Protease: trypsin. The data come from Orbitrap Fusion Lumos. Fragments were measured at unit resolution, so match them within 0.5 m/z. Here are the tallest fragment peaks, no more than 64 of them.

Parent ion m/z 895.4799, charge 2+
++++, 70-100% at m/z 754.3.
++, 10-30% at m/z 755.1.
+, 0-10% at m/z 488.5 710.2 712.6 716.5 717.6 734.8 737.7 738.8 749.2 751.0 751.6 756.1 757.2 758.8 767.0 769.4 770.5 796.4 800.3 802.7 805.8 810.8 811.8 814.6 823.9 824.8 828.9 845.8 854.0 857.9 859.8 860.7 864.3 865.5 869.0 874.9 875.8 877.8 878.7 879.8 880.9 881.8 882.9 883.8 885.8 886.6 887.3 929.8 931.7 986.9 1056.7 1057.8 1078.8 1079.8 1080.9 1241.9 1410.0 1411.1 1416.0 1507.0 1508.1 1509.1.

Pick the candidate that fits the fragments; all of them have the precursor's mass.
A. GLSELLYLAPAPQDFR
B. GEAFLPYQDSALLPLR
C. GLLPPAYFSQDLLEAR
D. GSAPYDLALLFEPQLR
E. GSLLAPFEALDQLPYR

Answer: C
How many b and y ions does each candidate match? 3 for A, 3 for B, 12 for C, 1 for D and 5 for E.

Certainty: 0.99
Ions assigned:
mz,ion
712.6,b_7
754.3,y_13(2+)
810.8,y_14(2+)
1056.7,b_10-18
1078.8,y_9
1079.8,y_9 iso1
1410.0,y_12
1411.1,y_12 iso1
1507.0,y_13